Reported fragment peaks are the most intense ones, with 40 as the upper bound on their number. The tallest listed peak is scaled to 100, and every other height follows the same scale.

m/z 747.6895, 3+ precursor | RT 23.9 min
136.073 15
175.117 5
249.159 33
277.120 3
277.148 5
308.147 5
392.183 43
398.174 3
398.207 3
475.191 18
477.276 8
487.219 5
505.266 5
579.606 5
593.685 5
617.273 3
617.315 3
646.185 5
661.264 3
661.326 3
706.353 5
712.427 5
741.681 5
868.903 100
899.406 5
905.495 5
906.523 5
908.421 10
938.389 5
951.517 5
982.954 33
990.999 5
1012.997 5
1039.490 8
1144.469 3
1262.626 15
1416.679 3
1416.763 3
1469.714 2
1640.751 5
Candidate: YIDIPFDDPEKSGC[Carbamidomethyl]SQLTR
Estimated probability: 0.90
Molecular formula: C97H149N25O34S; Monoisotopic mass: 2240.0419 Da; Precursor error: +2.1 ppm; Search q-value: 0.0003; Measured neutral mass: 2240.047 Da; Residues whose order the peaks leave open: P5-D8, P9-K11, S12-T18
Interpreted peaks:
mz,ion
136.07,Y immonium
175.12,y(1)
249.16,a(2)
392.18,b(3)
505.27,b(4)
741.68,p-H2O+++
868.90,y(15)++
908.42,y(8)
982.95,y(17)++
1039.49,y(18)++
1262.63,y(11)

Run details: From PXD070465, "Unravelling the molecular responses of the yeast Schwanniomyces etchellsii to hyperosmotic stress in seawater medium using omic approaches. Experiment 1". Digestion: trypsin. The peptides were measured on TripleTOF 6600+.